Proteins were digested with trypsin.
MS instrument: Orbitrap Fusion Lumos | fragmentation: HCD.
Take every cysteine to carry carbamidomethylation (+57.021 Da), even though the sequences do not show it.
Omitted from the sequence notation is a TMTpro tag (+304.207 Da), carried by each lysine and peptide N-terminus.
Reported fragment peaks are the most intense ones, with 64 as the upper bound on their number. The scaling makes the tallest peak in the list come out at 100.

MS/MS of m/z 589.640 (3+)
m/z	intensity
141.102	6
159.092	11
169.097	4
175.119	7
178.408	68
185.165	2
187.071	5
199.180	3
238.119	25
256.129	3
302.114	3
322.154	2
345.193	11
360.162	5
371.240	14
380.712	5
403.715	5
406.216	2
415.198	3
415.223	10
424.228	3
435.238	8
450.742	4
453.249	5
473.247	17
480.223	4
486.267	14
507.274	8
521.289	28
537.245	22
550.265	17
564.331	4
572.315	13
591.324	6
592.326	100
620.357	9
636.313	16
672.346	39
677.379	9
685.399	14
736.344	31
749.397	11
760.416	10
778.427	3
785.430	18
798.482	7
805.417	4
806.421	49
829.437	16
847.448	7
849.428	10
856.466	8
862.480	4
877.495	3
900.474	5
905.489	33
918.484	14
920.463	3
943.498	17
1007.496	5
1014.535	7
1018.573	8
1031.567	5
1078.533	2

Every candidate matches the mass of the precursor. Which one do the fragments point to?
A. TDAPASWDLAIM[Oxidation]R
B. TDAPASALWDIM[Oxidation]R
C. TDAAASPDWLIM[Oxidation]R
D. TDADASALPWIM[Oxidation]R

B fits best. Matched fragment ions of the b and y series: 10 for A, 15 for B, 7 for C and 5 for D.

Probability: 0.99
Identified fragments: 175.119 (y1), 322.154 (y2), 435.238 (y3), 550.265 (y4), 736.344 (y5), 849.428 (y6), 920.463 (y7), 1007.496 (y8), 1078.533 (y9), 521.289 (b2), 592.326 (b3), 760.416 (b5), 847.448 (b6), 918.484 (b7), 1031.567 (b8), 371.240 (y3-64), 486.267 (y4-64), 672.346 (y5-64), 360.162 (y5-17^2), 785.430 (y6-64), 856.466 (y7-64), 943.498 (y8-64), 1014.535 (y9-64), 829.437 (b6-18), 900.474 (b7-18), 564.331 (a3), 238.119 (int(PAS-18)), 256.129 (int(PAS)), 415.198 (int(LWD)), 159.092 (Imm-W)